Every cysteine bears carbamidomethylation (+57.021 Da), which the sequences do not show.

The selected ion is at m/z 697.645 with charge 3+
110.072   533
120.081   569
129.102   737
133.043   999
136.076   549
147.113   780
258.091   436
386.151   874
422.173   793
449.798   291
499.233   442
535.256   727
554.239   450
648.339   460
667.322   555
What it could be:
  PAPCQICVCDNGAILCDK (strong, 90%)
PTMs: only the fixed ones
Molecular formula: C84H139N25O29S4
Calculated monoisotopic mass: 2089.9053 Da
Intensity explained: 79%
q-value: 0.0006
Protein match: Collagen type V alpha 2 chain (COL5A2, A0A9L0RVK7)
Residues: 51-68
Ions assigned:
129.102,y1-H2O
133.043,Imm-C(cam)
147.113,y1
258.091,int. PC
386.151,int. PCQ
422.173,y3
499.233,int. PCQI
535.256,y4
554.239,b5
648.339,y5
667.322,b6

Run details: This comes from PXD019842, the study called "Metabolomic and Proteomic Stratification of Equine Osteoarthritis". The sample material stems from Equus caballus. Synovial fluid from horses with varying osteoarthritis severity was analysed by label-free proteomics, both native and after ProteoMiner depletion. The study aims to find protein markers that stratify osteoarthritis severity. Experimental condition: material: synovial fluid; extract: ProteoMiner depleted. Proteins were digested with trypsin. MS used: Q Exactive.